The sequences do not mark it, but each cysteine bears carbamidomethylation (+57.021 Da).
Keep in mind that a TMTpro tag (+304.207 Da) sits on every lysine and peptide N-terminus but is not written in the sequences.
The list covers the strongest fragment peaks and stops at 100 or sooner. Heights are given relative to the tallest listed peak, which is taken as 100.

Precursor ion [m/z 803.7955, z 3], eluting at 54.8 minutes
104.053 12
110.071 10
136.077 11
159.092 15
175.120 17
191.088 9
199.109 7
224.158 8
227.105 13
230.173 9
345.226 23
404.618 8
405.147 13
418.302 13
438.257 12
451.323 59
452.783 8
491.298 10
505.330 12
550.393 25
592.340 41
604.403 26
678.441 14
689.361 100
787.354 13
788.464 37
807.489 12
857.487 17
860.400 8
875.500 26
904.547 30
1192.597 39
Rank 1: WTPVSMADLVTPEQVK [strong]
Modifications: only the fixed ones
Formula: C97[13C]14H179N21[15N]4O31S
Monoisotopic mass: 2408.3271 Da
Mass error: +15.6 ppm
Share of listed intensity explained: 58%
Bonds covered: 10 of 15
Protein match: Cyclin-G-associated kinase (Gak, Q99KY4)
Position in protein: 1243-1258
Taxon: Mus musculus
Measured neutral mass: 2408.365 Da
Marked peaks: 451.323: y1 +K, 550.393: y2 +V, 678.441: y3 +Q, 807.489: y4 +E, 904.547: y5 +P, 452.783: y5^2, 491.298: b1 +W, 592.340: b2 +T, 788.464: b4 +PV, 875.500: b5 +S, 1192.597: b8 +MAD, 857.487: b5-18, 199.109: int(TP), 227.105: int(PE), 405.147: int(SMAD), 104.053: immonium M, 159.092: immonium W

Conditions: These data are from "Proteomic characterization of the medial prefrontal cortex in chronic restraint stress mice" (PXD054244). The origin of the sample is Mus musculus. Recorded for this sample: material: medial prefrontal cortex. The enzyme used for digestion was trypsin. What were the spectra measured on? Orbitrap Fusion Lumos.